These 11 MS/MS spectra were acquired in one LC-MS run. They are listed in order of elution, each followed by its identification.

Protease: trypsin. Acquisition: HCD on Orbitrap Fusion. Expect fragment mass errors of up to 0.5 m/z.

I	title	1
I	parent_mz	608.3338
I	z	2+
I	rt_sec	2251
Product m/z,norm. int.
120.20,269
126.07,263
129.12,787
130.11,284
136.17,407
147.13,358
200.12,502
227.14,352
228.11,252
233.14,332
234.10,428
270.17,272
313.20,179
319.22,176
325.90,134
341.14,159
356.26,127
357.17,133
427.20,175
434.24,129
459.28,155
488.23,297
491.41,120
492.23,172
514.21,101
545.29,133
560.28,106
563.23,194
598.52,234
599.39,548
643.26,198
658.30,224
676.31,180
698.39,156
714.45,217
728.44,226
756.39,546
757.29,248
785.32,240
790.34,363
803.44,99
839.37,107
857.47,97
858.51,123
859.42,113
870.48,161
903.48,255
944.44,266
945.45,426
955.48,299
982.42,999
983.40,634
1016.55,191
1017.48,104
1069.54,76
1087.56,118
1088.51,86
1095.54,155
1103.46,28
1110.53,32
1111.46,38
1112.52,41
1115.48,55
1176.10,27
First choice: QALLNLEAESK, very strong
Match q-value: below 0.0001; Order taken from the database: A8-E9
Peak assignments: 147.13 (y1) | 234.10 (y2) | 434.24 (y4) | 563.23 (y5) | 676.31 (y6) | 790.34 (y7) | 903.48 (y8) | 1016.55 (y9) | 1087.56 (y10) | 200.12 (b2) | 313.20 (b3) | 982.42 (b9) | 129.12 (y1-H2O) | 545.29 (y5-H2O) | 658.30 (y6-H2O) | 599.39 (precursor-H2O 2+) | 983.40 (b9 13C) | 1017.48 (y9 13C) | 1088.51 (y10 13C)

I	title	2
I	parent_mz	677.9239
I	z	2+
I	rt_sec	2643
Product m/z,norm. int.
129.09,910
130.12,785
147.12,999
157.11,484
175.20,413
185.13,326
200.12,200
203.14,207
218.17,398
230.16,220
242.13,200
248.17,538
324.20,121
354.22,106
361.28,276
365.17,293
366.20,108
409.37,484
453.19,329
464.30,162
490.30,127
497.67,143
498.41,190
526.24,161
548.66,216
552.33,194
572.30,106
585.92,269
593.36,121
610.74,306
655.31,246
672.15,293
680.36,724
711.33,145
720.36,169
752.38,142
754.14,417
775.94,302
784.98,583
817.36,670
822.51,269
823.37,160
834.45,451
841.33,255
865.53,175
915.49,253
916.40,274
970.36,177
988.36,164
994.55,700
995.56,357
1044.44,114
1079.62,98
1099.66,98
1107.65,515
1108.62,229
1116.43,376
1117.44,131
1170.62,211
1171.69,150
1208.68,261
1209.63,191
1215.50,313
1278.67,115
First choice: AIAQLRVIELTK, very strong
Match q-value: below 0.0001; Order taken from the database: A1-I2, Q4-V7
Peak assignments: 147.12 (y1) | 248.17 (y2) | 361.28 (y3) | 490.30 (y4) | 1099.66 (y9) | 1170.62 (y10) | 585.92 (y10 2+) | 185.13 (b2) | 752.38 (b7) | 865.53 (b8) | 994.55 (b9) | 1107.65 (b10) | 1208.68 (b11) | 129.09 (y1-H2O) | 230.16 (y2-H2O) | 157.11 (a2) | 995.56 (b9 13C) | 1108.62 (b10 13C) | 1171.69 (y10 13C) | 1209.63 (b11 13C)

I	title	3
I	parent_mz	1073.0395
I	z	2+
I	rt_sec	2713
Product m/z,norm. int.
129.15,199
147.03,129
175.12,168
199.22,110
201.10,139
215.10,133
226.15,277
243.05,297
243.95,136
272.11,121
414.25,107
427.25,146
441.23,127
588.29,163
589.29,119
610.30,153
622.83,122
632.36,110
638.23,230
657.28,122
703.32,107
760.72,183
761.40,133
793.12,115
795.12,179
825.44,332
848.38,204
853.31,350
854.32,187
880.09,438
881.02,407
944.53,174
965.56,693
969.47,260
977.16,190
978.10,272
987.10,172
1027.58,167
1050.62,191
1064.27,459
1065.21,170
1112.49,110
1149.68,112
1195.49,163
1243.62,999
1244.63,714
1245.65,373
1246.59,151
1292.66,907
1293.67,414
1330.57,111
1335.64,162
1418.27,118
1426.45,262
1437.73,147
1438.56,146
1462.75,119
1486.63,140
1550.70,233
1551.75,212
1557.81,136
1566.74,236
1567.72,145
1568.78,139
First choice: TNPQFAGHPFGTTVTAETLR, strong
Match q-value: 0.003; Order taken from the database: T1-N2, P3-Q4, G7-H8, F10-L19
Peak assignments: 175.12 (y1) | 1195.49 (y11) | 1292.66 (y12) | 1486.63 (y14) | 1557.81 (y15) | 965.56 (y18 2+) | 441.23 (b4) | 588.29 (b5) | 853.31 (b8) | 199.22 (b2-NH3) | 1437.73 (b14-H2O) | 825.44 (a8) | 1064.27 (precursor-H2O 2+) | 854.32 (b8 13C) | 1293.67 (y12 13C) | 1438.56 (b14-H2O 13C)

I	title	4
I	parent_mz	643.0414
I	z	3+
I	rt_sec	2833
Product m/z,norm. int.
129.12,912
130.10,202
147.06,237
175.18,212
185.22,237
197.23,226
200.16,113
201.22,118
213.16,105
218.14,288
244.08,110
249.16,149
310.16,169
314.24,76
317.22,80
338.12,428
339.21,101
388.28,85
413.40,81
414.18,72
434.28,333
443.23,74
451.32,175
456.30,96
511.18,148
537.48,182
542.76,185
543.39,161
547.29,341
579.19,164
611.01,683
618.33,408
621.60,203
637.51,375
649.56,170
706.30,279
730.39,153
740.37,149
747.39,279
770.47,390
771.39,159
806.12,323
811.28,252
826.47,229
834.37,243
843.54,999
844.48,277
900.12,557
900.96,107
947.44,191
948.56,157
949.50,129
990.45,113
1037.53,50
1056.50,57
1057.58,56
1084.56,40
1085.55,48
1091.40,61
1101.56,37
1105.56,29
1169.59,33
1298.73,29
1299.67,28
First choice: KISNIREM(+15.99)LPVLEAVAK, very strong
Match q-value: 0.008; Order taken from the database: S3-N4, I5-L9, P10-V11
Peak assignments: 147.06 (y1) | 218.14 (y2) | 317.22 (y3) | 388.28 (y4) | 826.47 (y8) | 843.54 (y15 2+) | 900.12 (y16 2+) | 443.23 (b4) | 1101.56 (b9) | 649.56 (b11 2+) | 706.30 (b12 2+) | 770.47 (b13 2+) | 806.12 (b14 2+) | 129.12 (y1-H2O) | 200.16 (y2-H2O) | 1084.56 (b9-NH3)

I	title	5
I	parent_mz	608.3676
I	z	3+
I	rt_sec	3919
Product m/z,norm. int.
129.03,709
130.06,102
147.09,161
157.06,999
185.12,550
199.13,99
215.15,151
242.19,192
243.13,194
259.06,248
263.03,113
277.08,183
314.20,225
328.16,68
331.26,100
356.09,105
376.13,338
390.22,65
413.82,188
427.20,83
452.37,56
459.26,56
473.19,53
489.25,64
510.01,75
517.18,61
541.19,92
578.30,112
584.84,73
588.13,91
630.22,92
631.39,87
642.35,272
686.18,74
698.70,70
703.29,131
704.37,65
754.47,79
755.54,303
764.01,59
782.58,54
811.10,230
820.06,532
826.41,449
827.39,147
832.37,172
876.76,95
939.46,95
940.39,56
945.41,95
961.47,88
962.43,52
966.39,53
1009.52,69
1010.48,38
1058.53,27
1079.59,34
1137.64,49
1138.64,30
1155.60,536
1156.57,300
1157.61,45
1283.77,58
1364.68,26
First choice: ALELLKPLLEDEKALK, very strong
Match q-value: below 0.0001; Order taken from the database: D11-E12
Peak assignments: 147.09 (y1) | 331.26 (y3) | 459.26 (y4) | 703.29 (y6) | 832.37 (y7) | 945.41 (y8) | 473.19 (y8 2+) | 1058.53 (y9) | 1155.60 (y10) | 578.30 (y10 2+) | 1283.77 (y11) | 642.35 (y11 2+) | 755.54 (y13 2+) | 820.06 (y14 2+) | 876.76 (y15 2+) | 584.84 (y15 3+) | 185.12 (b2) | 427.20 (b4) | 1364.68 (b12) | 782.58 (b14 2+) | 129.03 (y1-H2O) | 242.19 (y2-H2O) | 243.13 (y2-NH3) | 1137.64 (y10-H2O) | 811.10 (y14-H2O 2+) | 157.06 (a2) | 314.20 (b3 or y3-NH3) | 704.37 (y6 13C) | 1156.57 (y10 13C)

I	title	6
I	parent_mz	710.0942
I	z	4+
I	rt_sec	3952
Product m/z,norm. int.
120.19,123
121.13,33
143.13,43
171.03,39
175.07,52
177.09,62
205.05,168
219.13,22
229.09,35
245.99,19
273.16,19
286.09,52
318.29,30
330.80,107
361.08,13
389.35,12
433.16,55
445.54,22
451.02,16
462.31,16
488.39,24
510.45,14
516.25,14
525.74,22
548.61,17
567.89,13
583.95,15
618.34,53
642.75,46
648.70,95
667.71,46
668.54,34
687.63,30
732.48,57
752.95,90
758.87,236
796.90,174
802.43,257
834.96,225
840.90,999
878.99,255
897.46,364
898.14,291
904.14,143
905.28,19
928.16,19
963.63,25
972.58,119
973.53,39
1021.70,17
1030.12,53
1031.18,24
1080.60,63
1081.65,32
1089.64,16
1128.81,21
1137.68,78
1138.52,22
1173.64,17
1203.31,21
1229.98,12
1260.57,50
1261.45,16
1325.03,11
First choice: FGIDMNTDHTLEEVGKQFDVTRER, very strong
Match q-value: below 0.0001; Order taken from the database: N6-T7, T10-L11, E13-V14, G15-D19, V20-E23
Peak assignments: 175.07 (y1) | 330.80 (y5 2+) | 618.34 (y10 2+) | 732.48 (y12 2+) | 796.90 (y13 2+) | 904.14 (y15 2+) | 972.58 (y16 2+) | 648.70 (y16 3+) | 1030.12 (y17 2+) | 1137.68 (y19 2+) | 758.87 (y19 3+) | 1203.31 (y20 2+) | 1260.57 (y21 2+) | 840.90 (y21 3+) | 897.46 (y23 3+) | 205.05 (b2) | 318.29 (b3) | 433.16 (b4) | 286.09 (y2-H2O) | 963.63 (y16-H2O 2+) | 834.96 (y21-H2O 3+) | 177.09 (a2) | 120.19 (imm. F)

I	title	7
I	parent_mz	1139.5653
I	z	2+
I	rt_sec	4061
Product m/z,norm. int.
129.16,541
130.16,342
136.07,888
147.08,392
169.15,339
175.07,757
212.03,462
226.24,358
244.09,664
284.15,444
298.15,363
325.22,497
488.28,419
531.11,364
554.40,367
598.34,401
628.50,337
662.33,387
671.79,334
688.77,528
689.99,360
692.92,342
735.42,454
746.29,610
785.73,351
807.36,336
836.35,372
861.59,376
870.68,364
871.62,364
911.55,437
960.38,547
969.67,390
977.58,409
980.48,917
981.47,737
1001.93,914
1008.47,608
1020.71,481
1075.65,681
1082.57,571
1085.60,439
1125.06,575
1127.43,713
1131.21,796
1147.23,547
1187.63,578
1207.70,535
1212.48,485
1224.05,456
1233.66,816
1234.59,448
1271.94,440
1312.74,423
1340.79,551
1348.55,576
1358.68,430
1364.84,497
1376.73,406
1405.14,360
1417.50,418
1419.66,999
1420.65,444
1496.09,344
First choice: NPLYEEIADVTIRTDDQSAK, very strong
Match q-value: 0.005; Order taken from the database: V10-I12, R13-A19
Peak assignments: 147.08 (y1) | 1233.66 (y11) | 1348.55 (y12) | 1419.66 (y13) | 977.58 (y17 2+) | 1082.57 (y19 2+) | 212.03 (b2) | 325.22 (b3) | 488.28 (b4) | 746.29 (b6) | 1358.68 (b12) | 129.16 (y1-H2O) | 136.07 (imm. Y) | 1234.59 (y11 13C) | 1420.65 (y13 13C)

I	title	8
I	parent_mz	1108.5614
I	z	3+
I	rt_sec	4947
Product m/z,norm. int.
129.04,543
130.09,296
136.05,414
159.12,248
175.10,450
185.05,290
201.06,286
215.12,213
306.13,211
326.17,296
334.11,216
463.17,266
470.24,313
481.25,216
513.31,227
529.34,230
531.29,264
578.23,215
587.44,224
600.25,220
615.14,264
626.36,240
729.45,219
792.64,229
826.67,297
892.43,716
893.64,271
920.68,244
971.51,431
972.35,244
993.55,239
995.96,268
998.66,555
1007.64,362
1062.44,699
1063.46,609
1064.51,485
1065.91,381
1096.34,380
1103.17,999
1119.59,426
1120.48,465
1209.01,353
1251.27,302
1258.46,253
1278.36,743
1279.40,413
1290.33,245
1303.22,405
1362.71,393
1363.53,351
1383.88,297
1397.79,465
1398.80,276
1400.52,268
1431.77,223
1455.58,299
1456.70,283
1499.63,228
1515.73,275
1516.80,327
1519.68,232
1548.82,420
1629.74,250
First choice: KVADDAPLMERVEYMLQSQINPQLAGHGGR, strong
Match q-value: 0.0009; Order taken from the database: A3-D4, P7-Q17, S18-Q19, I20-N21, P22-Q23, L24-G29
Peak assignments: 175.10 (y1) | 334.11 (y7 2+) | 892.43 (y9) | 1119.59 (y11) | 1362.71 (y24 2+) | 1455.58 (y26 2+) | 1548.82 (y28 2+) | 1065.91 (y29 3+) | 529.34 (b5) | 600.25 (b6) | 995.96 (b17 2+) | 1103.17 (b19 2+) | 215.12 (y2-NH3) | 136.05 (imm. Y)

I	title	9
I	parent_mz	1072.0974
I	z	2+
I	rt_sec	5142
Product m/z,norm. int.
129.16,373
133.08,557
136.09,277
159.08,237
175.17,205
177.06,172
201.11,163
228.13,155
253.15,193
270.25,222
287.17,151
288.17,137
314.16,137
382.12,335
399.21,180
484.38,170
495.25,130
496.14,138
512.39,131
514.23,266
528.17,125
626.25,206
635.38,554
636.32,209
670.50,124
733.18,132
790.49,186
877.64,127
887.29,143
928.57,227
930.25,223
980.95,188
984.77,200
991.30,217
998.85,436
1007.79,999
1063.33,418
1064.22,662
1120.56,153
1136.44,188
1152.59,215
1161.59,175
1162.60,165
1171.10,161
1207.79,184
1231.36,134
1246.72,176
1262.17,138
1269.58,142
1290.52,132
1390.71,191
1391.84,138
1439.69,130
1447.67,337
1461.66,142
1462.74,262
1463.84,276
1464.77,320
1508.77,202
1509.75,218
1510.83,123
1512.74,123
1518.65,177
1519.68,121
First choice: LREILQTQGLNIEALFRE, very strong
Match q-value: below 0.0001; Order taken from the database: L1-R2, T7-Q8, G9-L10, I12-E13, L15-R17
Peak assignments: 635.38 (y5) | 877.64 (y7) | 991.30 (y8) | 1161.59 (y10) | 1390.71 (y12) | 1518.65 (y13) | 270.25 (b2) | 399.21 (b3) | 512.39 (b4) | 1152.59 (b10) | 1508.77 (b13) | 790.49 (b14 2+) | 998.85 (b17 2+) | 287.17 (y2-NH3) | 253.15 (b2-NH3) | 382.12 (b3-NH3) | 495.25 (b4-NH3) | 484.38 (a4) | 1063.33 (precursor-H2O 2+) | 636.32 (y5 13C) | 1391.84 (y12 13C) | 1509.75 (b13 13C) | 1519.68 (y13 13C)

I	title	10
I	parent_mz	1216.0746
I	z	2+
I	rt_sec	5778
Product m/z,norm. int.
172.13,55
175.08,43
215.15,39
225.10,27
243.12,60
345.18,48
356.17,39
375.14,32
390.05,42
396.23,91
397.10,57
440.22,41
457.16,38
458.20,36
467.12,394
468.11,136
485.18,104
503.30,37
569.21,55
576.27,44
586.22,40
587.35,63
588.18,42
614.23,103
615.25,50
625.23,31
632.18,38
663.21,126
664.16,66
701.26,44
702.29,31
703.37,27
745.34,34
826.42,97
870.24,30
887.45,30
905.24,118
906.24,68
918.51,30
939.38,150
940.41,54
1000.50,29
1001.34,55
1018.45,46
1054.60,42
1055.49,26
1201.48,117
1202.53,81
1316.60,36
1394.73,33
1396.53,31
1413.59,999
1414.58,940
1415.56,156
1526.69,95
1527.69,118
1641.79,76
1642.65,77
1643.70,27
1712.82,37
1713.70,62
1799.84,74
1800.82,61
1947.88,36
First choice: ELGNAFSADIPDFDLYSSNTVR, very strong
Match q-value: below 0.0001; Order taken from the database: E1-L2, G3-A5, S18-N19, T20-V21
Peak assignments: 175.08 (y1) | 375.14 (y3) | 576.27 (y5) | 663.21 (y6) | 826.42 (y7) | 939.38 (y8) | 1054.60 (y9) | 1201.48 (y10) | 1316.60 (y11) | 1413.59 (y12) | 1526.69 (y13) | 1641.79 (y14) | 1712.82 (y15) | 1799.84 (y16) | 243.12 (b2) | 485.18 (b5) | 632.18 (b6) | 905.24 (b9) | 1018.45 (b10) | 1396.53 (y12-NH3) | 225.10 (b2-H2O) | 396.23 (b4-H2O) | 467.12 (b5-H2O) | 614.23 (b6-H2O) | 701.26 (b7-H2O) | 887.45 (b9-H2O) | 1000.50 (b10-H2O) | 1001.34 (b10-NH3) | 215.15 (a2) | 457.16 (a5) | 664.16 (y6 13C) | 906.24 (b9 13C) | 940.41 (y8 13C) | 1055.49 (y9 13C) | 1202.53 (y10 13C) | 1414.58 (y12 13C) | 1642.65 (y14 13C) | 1800.82 (y16 13C)

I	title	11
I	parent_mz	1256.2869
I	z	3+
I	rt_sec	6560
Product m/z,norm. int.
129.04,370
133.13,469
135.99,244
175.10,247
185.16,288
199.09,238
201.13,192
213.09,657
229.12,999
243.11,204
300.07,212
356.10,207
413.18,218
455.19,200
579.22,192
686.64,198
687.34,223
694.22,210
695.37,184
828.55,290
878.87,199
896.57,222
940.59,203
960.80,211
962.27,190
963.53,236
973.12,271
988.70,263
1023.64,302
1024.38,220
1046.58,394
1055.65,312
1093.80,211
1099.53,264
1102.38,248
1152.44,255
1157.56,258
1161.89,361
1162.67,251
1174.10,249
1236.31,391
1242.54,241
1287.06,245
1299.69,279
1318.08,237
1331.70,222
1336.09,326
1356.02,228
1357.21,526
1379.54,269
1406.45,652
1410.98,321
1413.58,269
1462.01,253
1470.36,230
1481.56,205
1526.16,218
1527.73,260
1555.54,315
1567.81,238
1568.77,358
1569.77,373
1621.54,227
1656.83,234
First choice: VLIEATSNQVNQFGGYTGMTPADFREFVFTIADK, strong
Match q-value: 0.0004; Order taken from the database: V1-L2, I3-E4, T6-N8, Q12-F13, G14-Y16, G18-E26, F27-V28, F29-K34
Peak assignments: 694.22 (y6) | 940.59 (y8) | 973.12 (y17 2+) | 1023.64 (y18 2+) | 1161.89 (y21 2+) | 1299.69 (y23 2+) | 1406.45 (y25 2+) | 1470.36 (y26 2+) | 1621.54 (y29 2+) | 1656.83 (y30 2+) | 213.09 (b2) | 455.19 (b4) | 828.55 (b8) | 1055.65 (b10) | 129.04 (y1-H2O) | 185.16 (a2) | 135.99 (imm. Y)